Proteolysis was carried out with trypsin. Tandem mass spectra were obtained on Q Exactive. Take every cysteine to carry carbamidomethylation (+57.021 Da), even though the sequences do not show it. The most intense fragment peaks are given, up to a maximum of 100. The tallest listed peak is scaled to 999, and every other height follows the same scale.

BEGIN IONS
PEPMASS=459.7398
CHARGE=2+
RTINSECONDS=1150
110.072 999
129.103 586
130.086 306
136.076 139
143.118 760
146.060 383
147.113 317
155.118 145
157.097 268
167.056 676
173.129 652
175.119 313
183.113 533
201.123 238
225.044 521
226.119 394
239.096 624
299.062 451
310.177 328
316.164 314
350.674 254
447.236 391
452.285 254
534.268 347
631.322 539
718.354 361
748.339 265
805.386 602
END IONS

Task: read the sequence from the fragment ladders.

The precursor sits at m/z 459.7398 with charge 2+, so the neutral mass is 917.465 Da.

Start at 19.018 (water plus a proton) and follow the y series from the C-terminus:
y1 147.113: +128.095 = K
y2 310.177: +163.064 = Y
y3 447.236: +137.059 = H
y4 534.268: +87.032 = S
y5 631.322: +97.054 = P
y6 718.354: +87.032 = S
y7 805.386: +87.032 = S
From: last y ion; to: whole peptide (MH+); difference: 113.09 = L/I

LSSPSHYK matches; calculated mass 917.461 Da. The mass differences alone cannot distinguish L from I.

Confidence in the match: firm, 99%
Assigned peaks: immonium H = 110.07 | y(1)-H2O = 129.10 | y(1)-NH3 = 130.09 | immonium Y = 136.08 | y(1) = 147.11 | a(2) = 173.13 | b(2)-H2O = 183.11 | b(2) = 201.12 | y(2) = 310.18 | y(5)(2+) = 316.16 | y(6)-H2O(2+) = 350.67 | y(3) = 447.24 | y(4) = 534.27 | y(5) = 631.32 | y(6) = 718.35 | y(7) = 805.39